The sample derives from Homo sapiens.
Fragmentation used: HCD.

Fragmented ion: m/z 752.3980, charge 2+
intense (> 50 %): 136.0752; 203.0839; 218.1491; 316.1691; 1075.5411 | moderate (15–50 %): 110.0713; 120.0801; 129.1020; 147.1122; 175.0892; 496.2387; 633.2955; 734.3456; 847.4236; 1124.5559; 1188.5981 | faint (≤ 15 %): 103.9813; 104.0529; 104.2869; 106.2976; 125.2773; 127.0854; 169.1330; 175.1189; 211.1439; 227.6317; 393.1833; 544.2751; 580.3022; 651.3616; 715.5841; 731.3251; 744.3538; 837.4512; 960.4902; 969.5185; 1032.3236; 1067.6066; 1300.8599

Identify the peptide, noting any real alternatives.
MAIIDILTHYDAK, 99%

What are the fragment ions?
ion	m/z
imm. M	104.0529
imm. H	110.0713
y1-H2O	129.1020
imm. Y	136.0752
y1	147.1122
a2	175.0892
b2	203.0839
y2	218.1491
b3	316.1691
y4	496.2387
b5	544.2751
y5	633.2955
y11++	651.3616
y6	734.3456
y7	847.4236
y9	1075.5411

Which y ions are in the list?
y1, y2, y4, y5, y6, y7, y9 and y11.

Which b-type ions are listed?
b2, b3 and b5.